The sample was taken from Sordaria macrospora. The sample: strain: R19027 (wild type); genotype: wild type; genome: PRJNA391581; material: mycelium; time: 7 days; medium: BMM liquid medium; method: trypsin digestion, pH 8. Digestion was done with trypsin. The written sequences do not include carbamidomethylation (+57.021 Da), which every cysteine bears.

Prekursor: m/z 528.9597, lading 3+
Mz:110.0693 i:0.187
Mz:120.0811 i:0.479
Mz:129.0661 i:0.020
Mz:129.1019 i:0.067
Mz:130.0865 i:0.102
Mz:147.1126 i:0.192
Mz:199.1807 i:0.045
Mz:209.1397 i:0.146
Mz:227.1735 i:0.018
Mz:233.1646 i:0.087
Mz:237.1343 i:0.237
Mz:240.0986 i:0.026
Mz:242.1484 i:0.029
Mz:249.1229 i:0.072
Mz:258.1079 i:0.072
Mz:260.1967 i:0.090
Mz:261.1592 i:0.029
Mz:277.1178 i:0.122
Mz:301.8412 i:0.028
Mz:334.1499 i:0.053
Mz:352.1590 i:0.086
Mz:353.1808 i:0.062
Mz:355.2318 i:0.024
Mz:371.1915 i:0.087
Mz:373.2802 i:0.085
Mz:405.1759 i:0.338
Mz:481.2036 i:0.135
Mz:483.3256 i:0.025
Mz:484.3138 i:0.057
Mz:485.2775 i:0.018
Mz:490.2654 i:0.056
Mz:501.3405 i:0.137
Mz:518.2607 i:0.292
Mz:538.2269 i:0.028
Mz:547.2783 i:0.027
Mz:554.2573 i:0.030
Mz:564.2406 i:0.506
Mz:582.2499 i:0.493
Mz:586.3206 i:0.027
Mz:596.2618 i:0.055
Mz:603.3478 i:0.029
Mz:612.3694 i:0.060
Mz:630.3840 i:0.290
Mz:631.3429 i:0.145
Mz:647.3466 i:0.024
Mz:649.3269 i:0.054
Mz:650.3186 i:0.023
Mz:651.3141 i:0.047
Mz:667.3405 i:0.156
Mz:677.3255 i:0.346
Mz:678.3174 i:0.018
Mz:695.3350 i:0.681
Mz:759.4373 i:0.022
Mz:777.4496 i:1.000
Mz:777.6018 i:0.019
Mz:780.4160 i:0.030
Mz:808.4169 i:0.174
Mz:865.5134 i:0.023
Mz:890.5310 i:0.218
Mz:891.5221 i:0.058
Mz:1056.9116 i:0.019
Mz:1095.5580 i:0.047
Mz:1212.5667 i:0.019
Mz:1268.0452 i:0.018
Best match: HVDETLIFEQLIK (confidence 0.99)
Monoisotopic mass: 1583.8559 Da | Error: +0.9 ppm | Backbone bonds with an ion: 11 of 12 | Protein: Helicase-like protein (SMACR_05247, A0A8S8ZWK9) | Residues: 159-171 | Order taken from the database: H1-V2
Assigned peaks: 777.45 is y6, 695.34 is b6, 564.24 is b5-H2O, 582.25 is b5, 120.08 is immonium F, 677.33 is b6-H2O, 405.18 is internal-FEQ, 518.26 is internal-IFEQ, 630.38 is y5, 237.13 is b2, 890.53 is y7, 147.11 is y1, 110.07 is immonium H, 808.42 is b7, 667.34 is a6, 209.14 is a2, 501.34 is y4, 481.20 is b4, 277.12 is internal-FE, 130.09 is y1-NH3, 260.20 is y2, 233.16 is internal-IF-CO, 371.19 is internal-EQL, 352.16 is b3, 373.28 is y3, 249.12 is internal-FE-CO, 258.11 is internal-EQ, 129.10 is y1-H2O, 353.18 is internal-EQL-H2O, 612.37 is y5-H2O, 484.31 is y4-NH3, 334.15 is b3-H2O, 199.18 is internal-LI-CO, 554.26 is a5, 242.15 is internal-QL, 261.16 is internal-IF, 240.10 is internal-EQ-H2O, 483.33 is y4-H2O, 355.23 is internal-QLI, 759.44 is y6-H2O, 227.17 is internal-LI